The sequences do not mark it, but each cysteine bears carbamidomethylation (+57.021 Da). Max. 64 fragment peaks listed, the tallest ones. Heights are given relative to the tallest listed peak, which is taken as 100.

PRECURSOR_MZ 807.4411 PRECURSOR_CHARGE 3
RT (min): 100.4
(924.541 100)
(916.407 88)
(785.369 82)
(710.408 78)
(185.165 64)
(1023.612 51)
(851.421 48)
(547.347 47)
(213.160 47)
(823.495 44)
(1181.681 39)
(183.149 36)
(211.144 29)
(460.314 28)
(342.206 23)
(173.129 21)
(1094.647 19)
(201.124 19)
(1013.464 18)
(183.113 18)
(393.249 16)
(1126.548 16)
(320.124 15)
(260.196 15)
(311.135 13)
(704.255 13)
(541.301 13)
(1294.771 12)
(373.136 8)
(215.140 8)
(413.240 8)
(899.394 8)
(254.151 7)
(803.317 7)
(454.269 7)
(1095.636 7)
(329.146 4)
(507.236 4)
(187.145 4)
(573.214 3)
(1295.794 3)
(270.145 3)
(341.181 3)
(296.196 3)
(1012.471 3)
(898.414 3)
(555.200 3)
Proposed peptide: VIEAQEDMPILSAVTLYSSLLK
Match confidence: 0.99
Runners-up: none close
Modifications: none | Error: +3.9 ppm | Matched intensity: 86% | Neutral mass: 2419.301 Da | Order not fixed by the main ion series: V1-I2, E6-D7, L21-K22
Peak identities:
924.54	y8
916.41	b8
785.37	b7
710.41	y6
185.17	a2
1023.61	y9
547.35	y5
213.16	b2
823.50	y7
1181.68	y11
183.15	PI-CO internal
211.14	PI internal
460.31	y4
342.21	b3
173.13	LS-CO internal
1094.65	y10
201.12	LS internal
1013.46	b9
183.11	LS-H2O internal
1126.55	b10
260.20	y2
311.14	EAQ-H2O internal
541.30	b5
1294.77	y12
373.14	QED internal
215.14	TL internal
413.24	b4
329.15	EAQ internal
187.15	y3^2

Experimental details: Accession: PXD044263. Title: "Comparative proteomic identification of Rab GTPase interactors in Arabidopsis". Origin (species): Arabidopsis thaliana. The digesting enzyme was trypsin. Measured on Q Exactive.